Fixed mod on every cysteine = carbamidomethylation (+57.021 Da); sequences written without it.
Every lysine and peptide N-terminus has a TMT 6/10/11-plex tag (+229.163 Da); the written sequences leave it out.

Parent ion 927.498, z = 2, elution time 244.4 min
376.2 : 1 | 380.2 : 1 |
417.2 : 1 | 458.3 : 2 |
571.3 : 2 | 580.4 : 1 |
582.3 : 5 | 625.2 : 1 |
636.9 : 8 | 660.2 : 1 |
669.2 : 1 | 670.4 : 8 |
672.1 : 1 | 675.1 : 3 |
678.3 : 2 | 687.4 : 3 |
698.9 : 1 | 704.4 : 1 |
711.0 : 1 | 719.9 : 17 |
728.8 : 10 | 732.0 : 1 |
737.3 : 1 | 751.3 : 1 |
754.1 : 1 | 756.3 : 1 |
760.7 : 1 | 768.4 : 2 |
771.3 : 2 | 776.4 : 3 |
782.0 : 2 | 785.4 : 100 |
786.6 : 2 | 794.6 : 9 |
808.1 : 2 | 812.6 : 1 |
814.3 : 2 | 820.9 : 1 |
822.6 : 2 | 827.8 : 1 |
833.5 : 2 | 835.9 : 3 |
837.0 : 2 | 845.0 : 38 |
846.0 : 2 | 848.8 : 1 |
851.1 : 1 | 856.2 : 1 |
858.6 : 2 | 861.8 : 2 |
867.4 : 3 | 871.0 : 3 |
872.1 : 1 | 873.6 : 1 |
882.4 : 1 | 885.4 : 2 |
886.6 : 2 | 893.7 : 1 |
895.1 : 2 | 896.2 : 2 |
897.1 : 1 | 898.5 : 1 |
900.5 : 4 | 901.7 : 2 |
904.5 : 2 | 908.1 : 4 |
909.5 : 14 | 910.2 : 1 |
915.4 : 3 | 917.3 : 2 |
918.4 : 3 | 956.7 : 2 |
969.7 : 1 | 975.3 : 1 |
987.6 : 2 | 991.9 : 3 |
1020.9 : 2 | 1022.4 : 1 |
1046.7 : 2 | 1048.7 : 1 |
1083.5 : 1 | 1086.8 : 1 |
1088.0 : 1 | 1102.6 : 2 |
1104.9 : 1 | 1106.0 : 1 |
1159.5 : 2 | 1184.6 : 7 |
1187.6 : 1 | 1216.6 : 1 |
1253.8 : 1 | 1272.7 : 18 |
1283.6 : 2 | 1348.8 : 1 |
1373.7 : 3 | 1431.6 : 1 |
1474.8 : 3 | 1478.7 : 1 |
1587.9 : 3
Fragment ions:
b3: 571.3
y5: 582.3
b4: 670.4
b6: 858.6
y8: 867.4
p-H2O²⁺: 918.4
b7: 987.6
y11: 1184.6
b10: 1272.7
b11: 1373.7
b12: 1474.8
b13: 1587.9
Sequences that fit: {"DILVTSEDGITTITF": "strong"}
Modifications: only the fixed ones
Chemical formula: C80[13C]4H137N16[15N]O29
Backbone bonds with an ion: 8 of 14
Measured neutral mass: 1852.981 Da
Specificity: one end was not made by the enzyme
Stretches of unproven order: D1-L3, T5-S6, D8-I10, T14-F15

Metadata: Sample origin: Rattus norvegicus. Rats were fed a choline-deficient L-amino acid-defined (CDAA) diet with cholesterol to induce NASH or a choline-supplemented (CSAA) control diet, and liver and plasma were profiled by TMT proteomics at 12 weeks to find fibrosis-predictive plasma biomarkers. Healthy and diseased animals were distributed equally across TMT plexes, and the results were integrated with liver RNA-Seq and histology. Conditions of this sample: strain: Han Wistar (RjHan:WI); time: 12 weeks on diet; diet: CDAA and CSAA animals mixed in one TMT plex. Enzymatic digestion was performed using trypsin. Instrument and fragmentation method: Orbitrap Fusion Lumos, CID. The fragment scans are low resolution (about ±0.5 m/z).